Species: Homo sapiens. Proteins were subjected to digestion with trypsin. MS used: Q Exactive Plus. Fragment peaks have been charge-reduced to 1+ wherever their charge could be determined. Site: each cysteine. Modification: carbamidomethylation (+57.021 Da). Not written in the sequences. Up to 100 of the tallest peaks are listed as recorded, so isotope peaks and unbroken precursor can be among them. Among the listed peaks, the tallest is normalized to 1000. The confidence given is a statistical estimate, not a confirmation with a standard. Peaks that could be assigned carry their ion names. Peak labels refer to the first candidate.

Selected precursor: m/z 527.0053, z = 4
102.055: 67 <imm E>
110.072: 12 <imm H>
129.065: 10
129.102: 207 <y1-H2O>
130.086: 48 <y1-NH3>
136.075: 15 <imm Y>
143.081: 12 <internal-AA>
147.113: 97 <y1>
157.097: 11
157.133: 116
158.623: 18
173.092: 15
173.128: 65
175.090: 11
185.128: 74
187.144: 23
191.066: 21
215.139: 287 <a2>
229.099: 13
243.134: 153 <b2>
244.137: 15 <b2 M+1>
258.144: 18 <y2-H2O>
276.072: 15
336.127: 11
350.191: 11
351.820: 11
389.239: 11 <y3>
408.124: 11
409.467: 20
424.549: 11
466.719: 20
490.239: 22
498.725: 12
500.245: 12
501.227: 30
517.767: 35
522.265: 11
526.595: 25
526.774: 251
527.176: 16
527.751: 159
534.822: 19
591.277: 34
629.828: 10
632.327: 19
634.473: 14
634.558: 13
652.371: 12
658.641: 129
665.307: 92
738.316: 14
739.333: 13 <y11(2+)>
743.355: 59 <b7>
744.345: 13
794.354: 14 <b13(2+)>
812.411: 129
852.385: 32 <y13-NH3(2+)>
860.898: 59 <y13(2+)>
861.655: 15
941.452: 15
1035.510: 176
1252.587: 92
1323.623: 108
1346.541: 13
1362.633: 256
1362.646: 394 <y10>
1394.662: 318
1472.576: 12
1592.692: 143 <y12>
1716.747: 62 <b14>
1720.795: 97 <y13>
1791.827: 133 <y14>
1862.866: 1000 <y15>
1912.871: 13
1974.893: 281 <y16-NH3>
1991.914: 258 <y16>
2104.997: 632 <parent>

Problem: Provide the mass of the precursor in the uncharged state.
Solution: 2103.992 Da, the result of (m/z minus 1.00728) times 4.

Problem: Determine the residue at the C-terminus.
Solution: K, that is, lysine.

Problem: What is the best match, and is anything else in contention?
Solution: LEAAKDDYRVHCEELEK
Posterior probability: 99%
Also possible: none found

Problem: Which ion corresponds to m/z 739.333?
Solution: Peak m/z 739.333 -> y11(2+): the last 11 residues (DYRVHCEELEK), charge 2+.

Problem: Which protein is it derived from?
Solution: Protein Hook homolog 1 (HOOK1, Q9UJC3), residues 264 to 280.

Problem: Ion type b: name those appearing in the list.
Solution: b2, b7, b13 and b14.